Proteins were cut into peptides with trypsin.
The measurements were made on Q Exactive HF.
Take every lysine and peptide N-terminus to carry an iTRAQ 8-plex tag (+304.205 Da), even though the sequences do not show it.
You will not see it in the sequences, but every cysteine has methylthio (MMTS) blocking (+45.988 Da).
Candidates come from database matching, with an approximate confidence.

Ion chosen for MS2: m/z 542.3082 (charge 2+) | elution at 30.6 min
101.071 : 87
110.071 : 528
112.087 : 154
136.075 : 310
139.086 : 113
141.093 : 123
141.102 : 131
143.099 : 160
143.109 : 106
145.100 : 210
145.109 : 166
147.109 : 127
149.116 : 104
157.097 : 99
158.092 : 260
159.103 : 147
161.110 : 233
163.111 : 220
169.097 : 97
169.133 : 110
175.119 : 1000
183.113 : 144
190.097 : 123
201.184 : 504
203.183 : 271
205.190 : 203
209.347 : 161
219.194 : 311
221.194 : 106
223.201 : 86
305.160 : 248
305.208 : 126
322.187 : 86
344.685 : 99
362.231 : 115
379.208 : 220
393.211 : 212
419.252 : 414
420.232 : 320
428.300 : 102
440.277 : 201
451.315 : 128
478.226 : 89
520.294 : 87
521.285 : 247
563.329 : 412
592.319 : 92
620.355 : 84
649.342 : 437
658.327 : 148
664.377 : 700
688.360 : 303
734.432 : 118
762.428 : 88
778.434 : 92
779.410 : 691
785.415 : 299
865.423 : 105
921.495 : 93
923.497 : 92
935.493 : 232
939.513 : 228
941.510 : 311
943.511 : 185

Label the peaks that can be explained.
m/z 175.119: y1
m/z 322.187: y2
m/z 563.329: y5
m/z 664.377: y6
m/z 420.232: b1
m/z 521.285: b2
m/z 592.319: b3
m/z 649.342: b4
m/z 762.428: b5
m/z 158.092: y1-NH3
m/z 305.160: y2-NH3
m/z 734.432: a5
m/z 112.087: immonium R-NH3

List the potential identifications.
DTAGIFR
Estimated probability: 99%

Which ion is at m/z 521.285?
The annotation at m/z 521.285 is b2, which stands for the first 2 residues (DT), charge 1+.

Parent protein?
serine--tRNA ligase (LOC123138463, A0A3B6PQS8), residues 275 to 281 (not unique: other genes encoding it, 5).